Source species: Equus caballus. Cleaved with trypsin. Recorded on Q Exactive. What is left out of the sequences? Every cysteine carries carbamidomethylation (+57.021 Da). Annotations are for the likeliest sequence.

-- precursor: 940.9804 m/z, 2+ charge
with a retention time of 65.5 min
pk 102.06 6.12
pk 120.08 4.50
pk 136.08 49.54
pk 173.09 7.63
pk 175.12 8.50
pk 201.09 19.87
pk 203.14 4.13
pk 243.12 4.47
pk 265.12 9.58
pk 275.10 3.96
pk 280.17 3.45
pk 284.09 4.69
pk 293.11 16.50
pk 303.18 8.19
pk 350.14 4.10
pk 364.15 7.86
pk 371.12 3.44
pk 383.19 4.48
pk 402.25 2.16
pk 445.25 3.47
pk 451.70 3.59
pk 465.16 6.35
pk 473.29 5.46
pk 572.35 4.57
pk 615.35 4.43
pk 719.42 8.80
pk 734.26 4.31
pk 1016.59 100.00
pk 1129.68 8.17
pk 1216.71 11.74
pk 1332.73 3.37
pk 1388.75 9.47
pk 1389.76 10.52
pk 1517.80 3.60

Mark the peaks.
175.12: y1 +R | 303.18: y3 +AG | 402.25: y4 +V | 473.29: y5 +A | 572.35: y6 +V | 719.42: y7 +F | 1016.59: y10 +PTV | 1129.68: y11 +I | 1216.71: y12 +S | 1388.75: y14 +GD | 1517.80: y15 +E | 201.09: b2 +AE | 364.15: b3 +Y | 734.26: b7-H2O | 173.09: a2 | 265.12: int EY-CO | 275.10: int EY-H2O | 293.11: int EY | 350.14: int YEG | 445.25: int PTVF | 465.16: int YEGD | 615.35: int PTVFVA | 102.06: imm E | 120.08: imm F | 136.08: imm Y | 1389.76: y14 iso1

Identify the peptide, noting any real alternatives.
AEYEGDSIPTVFVAVAGR, confident

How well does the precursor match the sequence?
The expected m/z is 940.9731, making the error +7.8 ppm.

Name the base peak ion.
The ion observed at m/z 1016.59 is y10. It represents the last 10 residues (PTVFVAVAGR), charge 1+.

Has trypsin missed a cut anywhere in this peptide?
No, none.

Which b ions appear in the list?
b2 and b3.